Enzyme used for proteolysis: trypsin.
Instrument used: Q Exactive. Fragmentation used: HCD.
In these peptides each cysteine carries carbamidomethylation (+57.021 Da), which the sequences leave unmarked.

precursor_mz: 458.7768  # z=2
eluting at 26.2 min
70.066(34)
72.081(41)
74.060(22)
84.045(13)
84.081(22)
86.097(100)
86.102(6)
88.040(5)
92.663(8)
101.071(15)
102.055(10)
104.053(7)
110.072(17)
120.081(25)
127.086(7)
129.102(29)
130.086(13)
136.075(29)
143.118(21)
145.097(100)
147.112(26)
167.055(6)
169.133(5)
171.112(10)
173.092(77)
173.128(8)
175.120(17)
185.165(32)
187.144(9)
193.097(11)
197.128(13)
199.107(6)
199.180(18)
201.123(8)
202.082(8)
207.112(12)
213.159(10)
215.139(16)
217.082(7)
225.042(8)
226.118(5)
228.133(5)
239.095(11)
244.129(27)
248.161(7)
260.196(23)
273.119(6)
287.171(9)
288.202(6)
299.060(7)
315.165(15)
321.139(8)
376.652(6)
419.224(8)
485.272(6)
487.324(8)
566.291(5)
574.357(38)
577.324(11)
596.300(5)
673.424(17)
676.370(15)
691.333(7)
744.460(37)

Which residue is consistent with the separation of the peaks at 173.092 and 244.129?
Observed difference: 71.037. Matching residue: alanine (A). Residue mass: 71.037.

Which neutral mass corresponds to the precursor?
915.539 Da, the result of (m/z minus 1.00728) times 2.

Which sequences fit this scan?
TAAVSGGIIK (high)

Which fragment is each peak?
{"immonium V": 72.081, "a1": 74.060, "immonium K-NH3": 84.081, "immonium L/I": 86.097, "y1-H2O": 129.102, "y1-NH3": 130.086, "internal AV-CO": 143.118, "a2": 145.097, "y1": 147.112, "internal AV": 171.112, "b2": 173.092, "internal SGG": 202.082, "b3-H2O": 226.118, "internal GGI": 228.133, "b3": 244.129, "y2": 260.196, "internal AVSG": 315.165, "y5": 487.324, "y6": 574.357, "y7": 673.424, "y8": 744.460}

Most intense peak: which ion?
The annotation at m/z 86.097 is immonium L/I, which stands for the immonium ion of leucine or isoleucine.

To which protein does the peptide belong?
Scavenger receptor cysteine-rich domain-containing protein DMBT1 (DMBT1, Q9UGM3), residues 2198 to 2207.